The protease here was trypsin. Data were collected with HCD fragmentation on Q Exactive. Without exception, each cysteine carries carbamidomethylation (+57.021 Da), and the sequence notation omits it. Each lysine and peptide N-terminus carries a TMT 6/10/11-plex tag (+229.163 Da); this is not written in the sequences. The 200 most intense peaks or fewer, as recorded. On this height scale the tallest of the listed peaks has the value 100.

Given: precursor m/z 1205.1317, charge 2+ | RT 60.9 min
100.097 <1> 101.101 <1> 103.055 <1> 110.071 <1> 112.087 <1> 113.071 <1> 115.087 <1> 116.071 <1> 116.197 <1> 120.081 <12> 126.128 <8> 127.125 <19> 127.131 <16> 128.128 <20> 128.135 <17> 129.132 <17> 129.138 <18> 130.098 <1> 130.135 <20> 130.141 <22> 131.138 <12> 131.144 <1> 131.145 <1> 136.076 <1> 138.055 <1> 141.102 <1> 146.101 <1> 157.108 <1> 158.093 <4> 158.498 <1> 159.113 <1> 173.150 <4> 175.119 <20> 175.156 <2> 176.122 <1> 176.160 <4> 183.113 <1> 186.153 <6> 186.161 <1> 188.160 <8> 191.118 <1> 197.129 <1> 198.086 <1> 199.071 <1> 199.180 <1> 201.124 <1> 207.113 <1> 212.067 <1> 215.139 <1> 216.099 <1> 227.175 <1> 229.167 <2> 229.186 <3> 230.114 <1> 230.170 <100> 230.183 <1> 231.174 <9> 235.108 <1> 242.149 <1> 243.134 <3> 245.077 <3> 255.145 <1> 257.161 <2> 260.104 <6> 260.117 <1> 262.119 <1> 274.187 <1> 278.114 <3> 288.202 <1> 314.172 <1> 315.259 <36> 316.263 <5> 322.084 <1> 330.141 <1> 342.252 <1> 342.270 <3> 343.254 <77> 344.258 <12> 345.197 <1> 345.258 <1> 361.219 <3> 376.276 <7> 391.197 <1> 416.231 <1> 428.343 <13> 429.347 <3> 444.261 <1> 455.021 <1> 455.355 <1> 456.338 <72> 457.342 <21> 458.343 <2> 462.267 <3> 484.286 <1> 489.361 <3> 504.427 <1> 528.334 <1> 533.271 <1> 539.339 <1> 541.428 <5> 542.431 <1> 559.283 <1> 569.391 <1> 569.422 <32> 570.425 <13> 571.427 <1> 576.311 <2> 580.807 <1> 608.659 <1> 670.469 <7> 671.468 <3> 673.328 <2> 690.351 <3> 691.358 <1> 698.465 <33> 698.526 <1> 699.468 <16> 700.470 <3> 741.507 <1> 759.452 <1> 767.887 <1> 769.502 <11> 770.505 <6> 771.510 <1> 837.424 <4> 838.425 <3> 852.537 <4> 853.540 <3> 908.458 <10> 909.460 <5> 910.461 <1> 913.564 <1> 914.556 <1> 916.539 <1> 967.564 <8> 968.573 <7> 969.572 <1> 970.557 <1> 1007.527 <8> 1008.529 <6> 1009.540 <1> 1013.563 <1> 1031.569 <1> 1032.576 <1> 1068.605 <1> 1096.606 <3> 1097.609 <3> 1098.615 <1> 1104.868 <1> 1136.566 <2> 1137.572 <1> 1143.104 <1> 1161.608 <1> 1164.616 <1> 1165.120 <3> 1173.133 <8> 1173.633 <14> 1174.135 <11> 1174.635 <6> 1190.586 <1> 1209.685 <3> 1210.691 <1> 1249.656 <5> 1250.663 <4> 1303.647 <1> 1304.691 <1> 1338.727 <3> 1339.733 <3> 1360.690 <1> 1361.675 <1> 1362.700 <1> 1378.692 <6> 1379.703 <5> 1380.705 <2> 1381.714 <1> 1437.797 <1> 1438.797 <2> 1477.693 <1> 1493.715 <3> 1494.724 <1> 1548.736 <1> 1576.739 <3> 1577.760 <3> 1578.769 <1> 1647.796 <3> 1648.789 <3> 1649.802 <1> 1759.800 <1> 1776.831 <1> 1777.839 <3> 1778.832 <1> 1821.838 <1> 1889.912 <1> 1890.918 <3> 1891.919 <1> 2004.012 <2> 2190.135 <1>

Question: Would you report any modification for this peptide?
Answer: Reportable modification: yes; oxidation on M6.

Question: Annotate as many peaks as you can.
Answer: Imm-R-NH3 (112.087) | Imm-F (120.081) | reporter ion (126.128) | reporter ion (127.125) | reporter ion (127.131) | reporter ion (128.128) | reporter ion (128.135) | reporter ion (129.132) | reporter ion (129.138) | reporter ion (130.135) | reporter ion (130.141) | reporter ion (131.138) | reporter ion (131.144) | reporter ion (131.145) | y1-H2O (157.108) | y1-NH3 (158.093) | y1 (175.119) | y1 isotope (176.122) | internal-NT-H2O (198.086) | internal-LL-CO (199.180) | internal-LE-CO (215.139) | internal-NT (216.099) | internal-LL (227.175) | cleaved tag (230.170) | cleaved tag isotope (231.174) | internal-LE (243.134) | internal-DE (245.077) | y2-NH3 (257.161) | internal-FN (262.119) | y2 (274.187) | internal-LEA (314.172) | a1 (315.259) | a1 isotope (316.263) | internal-NNT (330.141) | b1 (343.254) | b1 isotope (344.258) | b1 2nd isotope (345.258) | y3 (361.219) | a2 (428.343) | a2 isotope (429.347) | y4-H2O (444.261) | b2 (456.338) | b2 isotope (457.342) | b2 2nd isotope (458.343) | y4 (462.267) | a3 (541.428) | a3 isotope (542.431) | y5-NH3 (559.283) | b3 (569.422) | b3 isotope (570.425) | b3 2nd isotope (571.427) | y5 (576.311) | a4 (670.469) | a4 isotope (671.468) | y6-NH3 (673.328) | y6 (690.351) | y6 isotope (691.358) | b4 (698.465) | b4 isotope (699.468) | b4 2nd isotope (700.470) | a5 (741.507) | b5 (769.502) | b5 isotope (770.505) | b5 2nd isotope (771.510) | y7 (837.424) | y7 isotope (838.425) | b6-CH4SO (852.537) | b6-CH4SO isotope (853.540) | y8 (908.458) | y8 isotope (909.460) | y8 2nd isotope (910.461) | b6 (916.539) | b7-CH4SO (967.564) | b7-CH4SO isotope (968.573) | b7-CH4SO 2nd isotope (969.572) | y9 (1007.527) | y9 isotope (1008.529) | y9 2nd isotope (1009.540) | b7-H2O (1013.563) | b7 (1031.569) | b7 isotope (1032.576) | b8-CH4SO (1096.606) | b8-CH4SO isotope (1097.609) | b8-CH4SO 2nd isotope (1098.615) | y10 (1136.566) | y10 isotope (1137.572) | prec-CH4SO++ (1173.133) | prec-CH4SO++ isotope (1173.633) | prec-CH4SO++ 2nd isotope (1174.135) | prec-CH4SO++ 3rd isotope (1174.635) | b9-CH4SO (1209.685) | b9-CH4SO isotope (1210.691) | y11 (1249.656) | y11 isotope (1250.663) | b10-CH4SO (1338.727) | b10-CH4SO isotope (1339.733) | y12-H2O (1360.690) | y12-NH3 (1361.675) | y12 (1378.692) | y12 isotope (1379.703) | y12 2nd isotope (1380.705) | y12 3rd isotope (1381.714) | b11-CH4SO (1437.797) | y13 (1493.715) | y13 isotope (1494.724) | y15-CH4SO (1647.796) | y15-CH4SO isotope (1648.789) | y15-CH4SO 2nd isotope (1649.802) | y16-CH4SO (1776.831) | y17-CH4SO (1889.912)

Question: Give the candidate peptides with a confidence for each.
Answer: LLLEAM(ox)DELEVAFNNTSVR (confidence 99%)